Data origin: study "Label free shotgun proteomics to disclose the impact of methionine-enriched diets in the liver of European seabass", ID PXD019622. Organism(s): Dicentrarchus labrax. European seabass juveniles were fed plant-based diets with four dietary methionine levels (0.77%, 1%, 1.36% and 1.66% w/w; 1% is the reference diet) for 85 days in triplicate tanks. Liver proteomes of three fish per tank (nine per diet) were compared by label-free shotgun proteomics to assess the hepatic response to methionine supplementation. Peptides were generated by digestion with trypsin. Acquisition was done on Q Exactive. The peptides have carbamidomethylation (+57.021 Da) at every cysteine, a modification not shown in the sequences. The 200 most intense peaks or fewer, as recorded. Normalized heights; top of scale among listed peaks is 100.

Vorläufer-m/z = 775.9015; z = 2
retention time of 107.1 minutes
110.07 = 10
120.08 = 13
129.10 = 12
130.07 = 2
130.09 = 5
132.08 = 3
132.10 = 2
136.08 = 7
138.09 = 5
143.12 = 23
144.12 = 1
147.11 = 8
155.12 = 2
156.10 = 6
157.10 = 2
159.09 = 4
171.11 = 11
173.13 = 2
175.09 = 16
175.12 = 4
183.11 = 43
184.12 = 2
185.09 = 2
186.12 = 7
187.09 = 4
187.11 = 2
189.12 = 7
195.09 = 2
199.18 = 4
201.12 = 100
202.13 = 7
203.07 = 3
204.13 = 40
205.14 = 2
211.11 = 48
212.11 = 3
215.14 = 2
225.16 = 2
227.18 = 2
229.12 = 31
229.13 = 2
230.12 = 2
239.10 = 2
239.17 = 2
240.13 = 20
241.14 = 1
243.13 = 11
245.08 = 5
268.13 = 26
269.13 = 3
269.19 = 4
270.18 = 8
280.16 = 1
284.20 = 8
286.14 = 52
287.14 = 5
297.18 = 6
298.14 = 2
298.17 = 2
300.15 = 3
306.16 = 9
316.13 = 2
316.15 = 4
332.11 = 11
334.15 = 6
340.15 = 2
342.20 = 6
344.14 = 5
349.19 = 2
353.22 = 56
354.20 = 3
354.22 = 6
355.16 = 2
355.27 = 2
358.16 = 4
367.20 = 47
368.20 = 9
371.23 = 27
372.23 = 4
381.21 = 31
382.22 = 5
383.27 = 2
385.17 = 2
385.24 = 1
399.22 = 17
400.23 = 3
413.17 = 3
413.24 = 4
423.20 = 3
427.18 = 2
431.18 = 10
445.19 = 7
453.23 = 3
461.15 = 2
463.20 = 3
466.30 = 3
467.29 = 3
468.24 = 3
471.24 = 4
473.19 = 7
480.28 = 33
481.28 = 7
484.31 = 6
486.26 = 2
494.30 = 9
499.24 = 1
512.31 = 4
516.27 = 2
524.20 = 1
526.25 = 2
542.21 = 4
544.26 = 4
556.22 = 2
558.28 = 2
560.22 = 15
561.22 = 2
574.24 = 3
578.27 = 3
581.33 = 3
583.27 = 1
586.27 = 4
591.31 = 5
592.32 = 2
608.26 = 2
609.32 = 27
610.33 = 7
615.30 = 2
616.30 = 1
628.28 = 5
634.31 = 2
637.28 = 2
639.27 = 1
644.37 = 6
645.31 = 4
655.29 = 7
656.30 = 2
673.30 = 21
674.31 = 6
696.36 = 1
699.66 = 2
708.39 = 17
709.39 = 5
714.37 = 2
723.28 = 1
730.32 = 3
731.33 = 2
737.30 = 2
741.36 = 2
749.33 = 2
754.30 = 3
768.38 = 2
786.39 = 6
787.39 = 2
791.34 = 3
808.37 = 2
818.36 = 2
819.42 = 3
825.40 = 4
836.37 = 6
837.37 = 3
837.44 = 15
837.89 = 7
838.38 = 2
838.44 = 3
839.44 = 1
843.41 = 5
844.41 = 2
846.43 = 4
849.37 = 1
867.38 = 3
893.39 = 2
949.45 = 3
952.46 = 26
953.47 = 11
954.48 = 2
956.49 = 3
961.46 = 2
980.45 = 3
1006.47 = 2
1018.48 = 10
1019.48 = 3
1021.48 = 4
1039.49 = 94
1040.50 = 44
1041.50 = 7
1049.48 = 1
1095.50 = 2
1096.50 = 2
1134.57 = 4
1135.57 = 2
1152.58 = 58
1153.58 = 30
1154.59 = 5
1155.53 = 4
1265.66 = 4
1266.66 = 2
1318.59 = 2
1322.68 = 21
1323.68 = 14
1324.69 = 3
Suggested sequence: EVGLLSDEVELYGK
Probability: 99%
Modified residues: none; Molecular formula: C69H111N15O25; Intensity explained: 69%; Cleavages seen: 12 of 13; Neutral mass: 1549.788 Da
Fragment assignments: y1-H2O = 129.10 | y1-NH3 = 130.09 | immonium Y = 136.08 | internal-GL-CO = 143.12 | internal-GL-CO+i = 144.12 | y1 = 147.11 | internal-VG = 157.10 | internal-GL = 171.11 | y2-H2O = 186.12 | y2-NH3 = 187.11 | internal-LL-CO = 199.18 | a2 = 201.12 | a2+i = 202.13 | internal-SD = 203.07 | y2 = 204.13 | y2+i = 205.14 | b2-H2O = 211.11 | b2-H2O+i = 212.11 | internal-EL-CO = 215.14 | internal-LL = 227.18 | b2 = 229.12 | b2+i = 230.12 | internal-EL = 243.13 | internal-DE = 245.08 | b3-H2O = 268.13 | b3-H2O+i = 269.13 | internal-VGL = 270.18 | internal-GLL = 284.20 | b3 = 286.14 | b3+i = 287.14 | internal-LSD-H2O = 298.14 | internal-LSD = 316.15 | internal-SDE = 332.11 | internal-EVE-H2O = 340.15 | internal-VEL = 342.20 | internal-DEV = 344.14 | y3-H2O = 349.19 | internal-EVE = 358.16 | y3 = 367.20 | y3+i = 368.20 | a4 = 371.23 | a4+i = 372.23 | b4-H2O = 381.21 | b4-H2O+i = 382.22 | internal-VGLL = 383.27 | b4 = 399.22 | b4+i = 400.23 | internal-SDEV = 431.18 | internal-LSDE = 445.19 | internal-EVEL = 471.24 | internal-DEVE = 473.19 | y4 = 480.28 | y4+i = 481.28 | a5 = 484.31 | b5-H2O = 494.30 | b5 = 512.31 | b6-H2O = 581.33 | y5-H2O = 591.31 | y5-H2O+i = 592.32 | y5 = 609.32 | y5+i = 610.33 | b7-H2O = 696.36 | y6 = 708.39 | y6+i = 709.39 | b7 = 714.37 | y7-H2O = 819.42 | b8-H2O = 825.40 | y7 = 837.44 | y7+i = 838.44 | y7+2i = 839.44 | b8 = 843.41 | b8+i = 844.41 | y8 = 952.46 | y8+i = 953.47 | y9-H2O = 1021.48 | y9 = 1039.49 | y9+i = 1040.50 | y9+2i = 1041.50 | y10-H2O = 1134.57 | y10-H2O+i = 1135.57 | y10 = 1152.58 | y10+i = 1153.58 | y10+2i = 1154.59 | y11 = 1265.66 | y11+i = 1266.66 | y12 = 1322.68 | y12+i = 1323.68 | y12+2i = 1324.69